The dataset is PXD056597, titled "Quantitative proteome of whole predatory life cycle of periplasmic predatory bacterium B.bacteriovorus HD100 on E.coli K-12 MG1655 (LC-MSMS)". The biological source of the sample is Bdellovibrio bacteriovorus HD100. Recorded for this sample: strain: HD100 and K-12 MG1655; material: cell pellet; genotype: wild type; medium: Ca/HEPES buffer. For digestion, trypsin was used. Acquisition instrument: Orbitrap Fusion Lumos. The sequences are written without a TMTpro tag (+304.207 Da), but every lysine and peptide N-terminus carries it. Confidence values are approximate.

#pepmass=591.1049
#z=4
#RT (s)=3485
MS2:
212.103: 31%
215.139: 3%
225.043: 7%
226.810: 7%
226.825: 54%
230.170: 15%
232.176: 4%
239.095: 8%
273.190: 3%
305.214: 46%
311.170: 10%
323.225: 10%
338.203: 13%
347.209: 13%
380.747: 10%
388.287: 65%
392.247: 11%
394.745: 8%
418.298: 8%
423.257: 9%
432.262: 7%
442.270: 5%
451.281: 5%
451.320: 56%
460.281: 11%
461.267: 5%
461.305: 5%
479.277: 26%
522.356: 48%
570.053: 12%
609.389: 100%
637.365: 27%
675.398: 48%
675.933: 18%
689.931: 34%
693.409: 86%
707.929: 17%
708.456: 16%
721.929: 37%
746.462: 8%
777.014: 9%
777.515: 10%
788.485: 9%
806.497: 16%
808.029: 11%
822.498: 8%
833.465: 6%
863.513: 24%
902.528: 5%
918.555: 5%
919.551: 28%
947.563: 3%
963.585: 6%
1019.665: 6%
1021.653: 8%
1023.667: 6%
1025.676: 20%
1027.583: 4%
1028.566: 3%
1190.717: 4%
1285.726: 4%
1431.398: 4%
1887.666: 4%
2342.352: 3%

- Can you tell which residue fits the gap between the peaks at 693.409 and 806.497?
  The gap amounts to 113.088; the matching residue is leucine or isoleucine (L/I) at residue mass 113.084.

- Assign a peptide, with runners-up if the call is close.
  1) SSLTIGM[+15.9949]KPNVSAK: 0.99

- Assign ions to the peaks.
  212.103 -> int PN, 215.139 -> int LT, 305.214 -> whole tag, 311.170 -> int PNV, 392.247 -> b1, 451.320 -> y1, 460.281 -> y6^2+, 461.267 -> b2-H2O, 479.277 -> b2, 522.356 -> y2, 609.389 -> y3, 637.365 -> int GM[+15.9949]K, 675.398 -> b4-H2O, 693.409 -> b4, 708.456 -> y4, 721.929 -> b8^2+, 788.485 -> b5-H2O, 806.497 -> b5, 822.498 -> y5, 863.513 -> b6, 902.528 -> y6-NH3, 919.551 -> y6

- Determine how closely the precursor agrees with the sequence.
  By calculation the m/z is 591.1053, which means an error of -0.6 ppm.